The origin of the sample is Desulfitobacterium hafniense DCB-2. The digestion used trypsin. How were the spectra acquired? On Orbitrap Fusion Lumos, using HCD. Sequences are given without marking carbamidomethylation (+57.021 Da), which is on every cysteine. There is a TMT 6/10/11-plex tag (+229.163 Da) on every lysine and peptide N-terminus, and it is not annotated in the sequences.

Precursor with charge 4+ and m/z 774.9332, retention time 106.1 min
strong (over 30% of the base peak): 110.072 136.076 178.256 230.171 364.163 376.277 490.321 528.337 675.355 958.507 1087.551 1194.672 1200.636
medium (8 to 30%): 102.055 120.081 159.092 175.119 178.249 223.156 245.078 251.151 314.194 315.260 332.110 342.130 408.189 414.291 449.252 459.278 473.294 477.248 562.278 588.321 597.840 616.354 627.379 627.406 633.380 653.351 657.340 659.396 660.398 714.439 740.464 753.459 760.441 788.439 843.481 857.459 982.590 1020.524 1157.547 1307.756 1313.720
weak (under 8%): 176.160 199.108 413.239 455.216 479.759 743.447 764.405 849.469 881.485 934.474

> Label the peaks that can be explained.
ion	m/z
y1 +K	376.277
y2 +N	490.321
y3 +H	627.379
y3++	314.194
y4 +I	740.464
y6 +EI	982.590
y8 +PD	1194.672
y8++	597.840
y9 +L	1307.756
b2 +AL	414.291
b3 +N	528.337
b4 +V	627.406
b5 +S	714.439
b6 +E	843.481
b7 +D	958.507
b8 +E	1087.551
b9 +L	1200.636
b10 +I	1313.720
y2-NH3	473.294
int HL-CO	223.156
int ED	245.078
int HL	251.151
int SED	332.110
int PDE	342.130
int PEH	364.163
int LPDE	455.216
int LPEH	477.248
E immonium	102.055
H immonium	110.072
cleaved tag	230.171

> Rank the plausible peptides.
ALNVSEDELILPEHLPDEIIHNK
Estimated probability: 0.99

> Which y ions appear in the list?
y1, y2, y3, y4, y6, y8 and y9.

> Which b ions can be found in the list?
b2, b3, b4, b5, b6, b7, b8, b9 and b10.

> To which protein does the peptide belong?
PAS modulated sigma54 specific transcriptional regulator, Fis family (Dhaf_1867, B8FQL8), residues 601 to 623.

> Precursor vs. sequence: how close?
Error +4.1 ppm vs. calculated m/z 774.9300.